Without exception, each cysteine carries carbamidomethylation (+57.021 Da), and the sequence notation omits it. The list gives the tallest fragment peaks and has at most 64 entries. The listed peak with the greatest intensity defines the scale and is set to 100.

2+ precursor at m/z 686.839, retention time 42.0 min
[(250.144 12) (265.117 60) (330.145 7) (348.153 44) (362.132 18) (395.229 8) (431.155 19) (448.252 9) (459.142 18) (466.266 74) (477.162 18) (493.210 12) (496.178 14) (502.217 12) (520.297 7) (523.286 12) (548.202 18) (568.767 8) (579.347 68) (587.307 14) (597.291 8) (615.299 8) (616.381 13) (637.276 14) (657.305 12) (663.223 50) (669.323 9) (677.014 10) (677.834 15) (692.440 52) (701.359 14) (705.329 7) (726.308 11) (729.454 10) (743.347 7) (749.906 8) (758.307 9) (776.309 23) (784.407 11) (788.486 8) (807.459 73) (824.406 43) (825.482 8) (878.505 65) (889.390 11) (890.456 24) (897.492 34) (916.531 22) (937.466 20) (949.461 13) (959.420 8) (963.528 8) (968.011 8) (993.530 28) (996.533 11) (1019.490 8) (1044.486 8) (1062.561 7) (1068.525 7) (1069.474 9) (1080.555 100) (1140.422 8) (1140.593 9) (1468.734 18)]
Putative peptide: EYSDADLLAFTK [near certain, 99%]
Modifications: none | Calculated monoisotopic mass: 1371.6558 Da | Backbone bonds with an ion: 8 of 11 | Order taken from the database: E1-Y2, F10-K12
Assigned peaks: 265.117 = a2; 362.132 = b3-H2O; 395.229 = y3; 448.252 = y4-H2O; 466.266 = y4; 477.162 = b4-H2O; 548.202 = b5-H2O; 579.347 = y5; 663.223 = b6-H2O; 677.834 = parent-H2O^2; 692.440 = y6; 776.309 = b7-H2O; 807.459 = y7; 878.505 = y8; 889.390 = b8-H2O; 993.530 = y9; 1062.561 = y10-H2O; 1080.555 = y10

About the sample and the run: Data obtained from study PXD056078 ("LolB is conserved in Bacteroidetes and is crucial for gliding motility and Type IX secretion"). organism=Flavobacterium johnsoniae. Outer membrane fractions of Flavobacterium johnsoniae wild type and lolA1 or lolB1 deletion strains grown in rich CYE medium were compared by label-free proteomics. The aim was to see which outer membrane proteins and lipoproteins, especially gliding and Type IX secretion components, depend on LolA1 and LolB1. For digestion, trypsin was used. What were the spectra measured on? timsTOF Pro.